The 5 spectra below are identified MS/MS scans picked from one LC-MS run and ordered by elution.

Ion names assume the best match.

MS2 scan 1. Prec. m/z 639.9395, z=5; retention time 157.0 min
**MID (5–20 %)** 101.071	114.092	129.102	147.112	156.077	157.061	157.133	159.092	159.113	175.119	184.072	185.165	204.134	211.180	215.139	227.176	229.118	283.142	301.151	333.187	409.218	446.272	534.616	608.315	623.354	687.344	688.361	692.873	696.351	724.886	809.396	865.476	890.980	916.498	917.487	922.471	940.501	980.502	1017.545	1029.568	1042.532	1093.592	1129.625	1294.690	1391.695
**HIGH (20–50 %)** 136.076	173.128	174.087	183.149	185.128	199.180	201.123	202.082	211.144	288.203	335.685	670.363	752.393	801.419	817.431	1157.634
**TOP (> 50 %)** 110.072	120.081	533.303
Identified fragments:
y1 +R 175.119
y3 +AS 333.187
y4 +L 446.272
y5 +S 533.303
y6 +H 670.363
y6++ 335.685
y7 +F 817.431
y7++ 409.218
y8 +V 916.498
y9 +T 1017.545
y13 1391.695
y13++ 696.351
y15++ +PI 801.419
y15+++ 534.616
b2 +NS 202.082
b3 +V 301.151
y13-H2O++ 687.344
b2-H2O 184.072
b3-H2O 283.142
a2 174.087
int. LA-CO 157.133
int. TV-CO 173.128
int. PL-CO 183.149
int. LA 185.128
int. TV 201.123
int. PL 211.144
Imm-Q 101.071
Imm-H 110.072
Imm-F 120.081
Proposed sequence: NSVQSSERPLFLVHPIEGSTTVFHSLASR
ID confidence: fairly confident
Other possibilities: nothing close
Modified residues: none
Measured neutral mass: 3194.661 Da
Order not fixed by the main ion series: N1-S2, Q4-H14, P15-I16, E17-T20, A27-S28

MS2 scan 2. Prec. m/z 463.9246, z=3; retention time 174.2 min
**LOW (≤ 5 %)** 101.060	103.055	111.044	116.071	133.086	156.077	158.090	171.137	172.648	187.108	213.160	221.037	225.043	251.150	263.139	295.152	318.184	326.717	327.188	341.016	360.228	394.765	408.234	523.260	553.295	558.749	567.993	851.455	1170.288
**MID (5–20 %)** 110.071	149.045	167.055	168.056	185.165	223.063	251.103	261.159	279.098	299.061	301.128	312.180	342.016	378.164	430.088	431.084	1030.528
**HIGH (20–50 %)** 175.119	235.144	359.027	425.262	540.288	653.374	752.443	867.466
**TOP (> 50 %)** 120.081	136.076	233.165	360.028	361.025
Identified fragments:
y1 +R 175.119
y2 +H 312.180
y3 +L 425.262
y4 +D 540.288
y5 +L 653.374
y5++ 327.188
y6 +V 752.443
y7 +D 867.466
y8 +Y 1030.528
b2 +FL 261.159
b3 +V 360.228
y1-NH3 158.090
y2-NH3 295.152
y3-NH3 408.234
y4-NH3 523.260
y5-H2O++ 318.184
a2 233.165
int. LV-CO 185.165
int. LV 213.160
int. VY-CO 235.144
int. YD-CO 251.103
int. LH 251.150
int. VY 263.139
int. YD 279.098
int. VYD 378.164
Imm-H 110.071
Imm-F 120.081
Imm-Y 136.076
Proposed sequence: FLVYDVLDLHR
ID confidence: confident
Other possibilities: nothing close
Modified residues: none
Measured neutral mass: 1388.752 Da
Order not fixed by the main ion series: F1-L2

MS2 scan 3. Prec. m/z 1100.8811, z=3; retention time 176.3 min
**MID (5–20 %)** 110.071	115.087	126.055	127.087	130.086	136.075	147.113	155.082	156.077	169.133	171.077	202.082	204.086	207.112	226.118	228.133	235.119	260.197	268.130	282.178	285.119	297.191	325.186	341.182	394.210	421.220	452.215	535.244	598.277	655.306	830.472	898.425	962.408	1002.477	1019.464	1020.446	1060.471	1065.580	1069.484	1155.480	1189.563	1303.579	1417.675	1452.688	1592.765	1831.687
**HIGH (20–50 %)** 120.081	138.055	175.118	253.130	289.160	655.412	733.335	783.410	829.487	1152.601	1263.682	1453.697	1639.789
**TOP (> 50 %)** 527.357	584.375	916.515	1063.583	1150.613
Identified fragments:
y1 +K 147.113
y2 +L 260.197
y5 +PGL 527.357
y6 +G 584.375
y7 +A 655.412
y9 +SS 829.487
y10 +S 916.515
y11 +F 1063.583
y12 +S 1150.613
y13 +L 1263.682
b2 +NS 202.082
b12 962.408
y1-NH3 130.086
b3-H2O 285.119
int. GP-CO 127.087
int. GP 155.082
int. AGP 226.118
int. GGI 228.133
int. GPGL 325.186
Imm-F 120.081
Proposed sequence: NSTGGSSSGGGIGLTLGGTM[Oxidation]GSNALSFSSSAGPGLLK
ID confidence: fairly confident
Other possibilities: nothing close
Modified residues: oxidation on M20
Measured neutral mass: 3299.621 Da
Order not fixed by the main ion series: N1-S2, T3-I12, G13-A24, P33-L35

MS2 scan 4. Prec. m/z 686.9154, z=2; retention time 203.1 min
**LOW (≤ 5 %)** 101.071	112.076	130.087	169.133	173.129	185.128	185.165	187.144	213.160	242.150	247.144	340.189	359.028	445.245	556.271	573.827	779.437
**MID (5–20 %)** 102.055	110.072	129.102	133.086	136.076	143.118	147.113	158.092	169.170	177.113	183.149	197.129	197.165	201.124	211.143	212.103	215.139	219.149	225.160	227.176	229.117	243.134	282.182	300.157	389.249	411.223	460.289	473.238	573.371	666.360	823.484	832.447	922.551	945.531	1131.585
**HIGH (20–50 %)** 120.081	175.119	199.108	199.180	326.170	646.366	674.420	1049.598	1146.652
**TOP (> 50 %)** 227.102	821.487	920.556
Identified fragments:
y1 +R 175.119
y3 +TL 389.249
y4 +A 460.289
y5 +L 573.371
y6 +T 674.420
y7 +F 821.487
y8 +V 920.556
y9 +E 1049.598
y10 +P 1146.652
y10++ 573.827
b2 +LL 227.176
y1-NH3 158.092
a2 199.180
int. LP-CO 183.149
int. LA 185.128
int. TL-CO 187.144
int. TL-H2O 197.129
int. PE-CO 199.108
int. EV-CO 201.124
int. LP 211.143
int. TL 215.139
int. VF-CO 219.149
int. PE 227.102
int. EV 229.117
int. VF 247.144
int. PEV 326.170
int. LPE 340.189
int. PEVF 473.238
Imm-E 102.055
Imm-F 120.081
Proposed sequence: LLPEVFTLATLR
ID confidence: confident
Other possibilities: nothing close
Modified residues: none
Measured neutral mass: 1371.816 Da
Order not fixed by the main ion series: T10-L11

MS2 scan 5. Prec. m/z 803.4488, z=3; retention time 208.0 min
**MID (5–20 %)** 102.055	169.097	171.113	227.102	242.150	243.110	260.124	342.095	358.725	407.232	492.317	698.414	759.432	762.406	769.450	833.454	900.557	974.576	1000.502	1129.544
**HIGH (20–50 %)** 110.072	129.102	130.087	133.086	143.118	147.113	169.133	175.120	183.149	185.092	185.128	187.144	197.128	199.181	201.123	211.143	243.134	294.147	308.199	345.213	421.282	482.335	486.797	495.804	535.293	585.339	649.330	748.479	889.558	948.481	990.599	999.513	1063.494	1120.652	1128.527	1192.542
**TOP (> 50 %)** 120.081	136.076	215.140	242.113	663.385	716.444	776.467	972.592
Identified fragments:
y1 +K 147.113
y2 +M[Oxidation] 294.147
y3 +I 407.232
y5 +GA 535.293
y6 +N 649.330
y7 +L 762.406
y8 +A 833.454
y9 +D 948.481
y10 +D 1063.494
y11 +E 1192.542
b3 +PPL 308.199
b4 +I 421.282
b5 +A 492.317
b7 +NG 663.385
b8 +L 776.467
b9 +I 889.558
b10 +T 990.599
y1-H2O 129.102
y1-NH3 130.087
y6-CH4SO 585.339
y7-CH4SO 698.414
y10-CH4SO 999.513
b8-NH3 759.432
b10-H2O 972.592
int. GAI 242.150
int. ANG 243.110
Imm-E 102.055
Proposed sequence: PPLIANGLITLIEDDALNGAIM[Oxidation]K
ID confidence: confident
Other possibilities: nothing close
Modified residues: oxidation on M22
Measured neutral mass: 2407.325 Da
Order not fixed by the main ion series: P1-L3, N6-G7, G19-A20

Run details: The specimen is from Homo sapiens. Conditions of this sample: material: breast tumour tissue (FFPE) spiked with super-SILAC mix. Fragmentation used: HCD.